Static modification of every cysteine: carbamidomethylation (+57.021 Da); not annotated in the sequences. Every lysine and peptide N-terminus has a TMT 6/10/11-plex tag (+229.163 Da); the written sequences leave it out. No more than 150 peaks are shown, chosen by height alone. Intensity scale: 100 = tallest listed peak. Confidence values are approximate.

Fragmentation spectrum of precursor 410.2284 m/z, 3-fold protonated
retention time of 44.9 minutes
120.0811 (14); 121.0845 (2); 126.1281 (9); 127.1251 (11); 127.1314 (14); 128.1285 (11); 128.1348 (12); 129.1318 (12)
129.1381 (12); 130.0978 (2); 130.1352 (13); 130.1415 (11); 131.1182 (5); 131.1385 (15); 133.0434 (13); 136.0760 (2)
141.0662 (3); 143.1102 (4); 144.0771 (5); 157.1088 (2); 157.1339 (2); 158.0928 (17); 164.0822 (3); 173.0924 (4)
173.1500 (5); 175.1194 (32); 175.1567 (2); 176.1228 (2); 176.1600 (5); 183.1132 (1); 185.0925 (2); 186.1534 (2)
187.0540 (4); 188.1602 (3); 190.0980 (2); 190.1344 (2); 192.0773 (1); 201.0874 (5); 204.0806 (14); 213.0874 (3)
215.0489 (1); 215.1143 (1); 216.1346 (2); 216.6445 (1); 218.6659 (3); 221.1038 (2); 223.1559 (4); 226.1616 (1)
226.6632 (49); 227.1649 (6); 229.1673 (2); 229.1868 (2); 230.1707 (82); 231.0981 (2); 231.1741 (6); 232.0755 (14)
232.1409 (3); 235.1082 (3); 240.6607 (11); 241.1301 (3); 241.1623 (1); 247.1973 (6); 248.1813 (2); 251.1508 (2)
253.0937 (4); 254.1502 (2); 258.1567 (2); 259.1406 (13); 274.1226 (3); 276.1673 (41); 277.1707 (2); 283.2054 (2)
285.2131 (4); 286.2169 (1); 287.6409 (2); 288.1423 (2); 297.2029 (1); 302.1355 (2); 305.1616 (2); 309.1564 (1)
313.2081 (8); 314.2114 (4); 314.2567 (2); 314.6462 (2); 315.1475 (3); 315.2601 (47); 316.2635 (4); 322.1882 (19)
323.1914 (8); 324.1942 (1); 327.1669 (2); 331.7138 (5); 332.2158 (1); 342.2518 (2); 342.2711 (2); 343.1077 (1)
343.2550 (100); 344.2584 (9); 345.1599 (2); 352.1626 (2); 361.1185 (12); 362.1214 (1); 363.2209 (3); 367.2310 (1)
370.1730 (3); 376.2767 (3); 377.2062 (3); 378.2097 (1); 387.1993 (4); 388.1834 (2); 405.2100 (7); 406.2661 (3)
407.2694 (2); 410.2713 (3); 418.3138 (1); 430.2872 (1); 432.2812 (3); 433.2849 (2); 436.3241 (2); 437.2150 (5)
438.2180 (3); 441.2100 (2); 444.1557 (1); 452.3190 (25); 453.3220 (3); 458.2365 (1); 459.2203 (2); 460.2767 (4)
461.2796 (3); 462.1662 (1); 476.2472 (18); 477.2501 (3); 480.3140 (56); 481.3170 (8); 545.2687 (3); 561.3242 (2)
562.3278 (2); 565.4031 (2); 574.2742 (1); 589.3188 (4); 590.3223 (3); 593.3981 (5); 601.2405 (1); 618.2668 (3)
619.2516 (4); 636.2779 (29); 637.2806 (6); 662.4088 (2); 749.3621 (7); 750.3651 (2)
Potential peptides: {"LHLCAETR": "secure, 99%"}
Modifications: only the fixed ones; Calculated monoisotopic mass: 1227.6597 Da; Error: +3.0 ppm; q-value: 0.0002; Protein match: Pleckstrin homology domain-containing family B member 1 (Plekhb1, Q9QYE9); Precursor neutral mass: 1227.663 Da; Order not fixed by the main ion series: none
Fragment assignments: 175.1194 is y_1 | 276.1673 is y_2 | 405.2100 is y_3 | 476.2472 is y_4 | 636.2779 is y_5 | 749.3621 is y_6 | 343.2550 is b_1 | 480.3140 is b_2 | 240.6607 is b_2++ | 593.3981 is b_3 | 297.2029 is b_3++ | 157.1088 is y_1-H2O | 158.0928 is y_1-NH3 | 258.1567 is y_2-H2O | 259.1406 is y_2-NH3 | 387.1993 is y_3-H2O | 388.1834 is y_3-NH3 | 458.2365 is y_4-H2O | 459.2203 is y_4-NH3 | 618.2668 is y_5-H2O | 619.2516 is y_5-NH3 | 315.2601 is a_1 | 452.3190 is a_2 | 565.4031 is a_3 | 173.0924 is int AE-CO | 201.0874 is int AE | 204.0806 is int CA-CO | 213.0874 is int ET-H2O | 223.1559 is int HL-CO | 231.0981 is int ET | 232.0755 is int CA | 251.1508 is int HL | 274.1226 is int LC | 302.1355 is int AET | 343.1077 is int CAE-H2O | 345.1599 is int LCA | 361.1185 is int CAE | 462.1662 is int CAET | 133.0434 is imm C(cam) | 230.1707 is cleaved tag | 126.1281 is reporter ion | 127.1251 is reporter ion | 127.1314 is reporter ion | 128.1285 is reporter ion | 128.1348 is reporter ion | 129.1318 is reporter ion | 129.1381 is reporter ion | 130.1352 is reporter ion | 130.1415 is reporter ion | 131.1385 is reporter ion | 176.1228 is y_1 isotope | 231.1741 is cleaved tag isotope | 241.1623 is b_2++ isotope | 277.1707 is y_2 isotope | 316.2635 is a_1 isotope | 344.2584 is b_1 isotope | 362.1214 is int CAE isotope | 453.3220 is a_2 isotope | 477.2501 is y_4 isotope | 481.3170 is b_2 isotope | 637.2806 is y_5 isotope | 750.3651 is y_6 isotope

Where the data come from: Organism(s): Mus musculus. Experimental condition: material: spinal cord, Triton X-100 insoluble fraction; extract: 0.5% Triton X-100 insoluble fraction. The protein sample was treated with trypsin for digestion. Acquired on Orbitrap Fusion Lumos.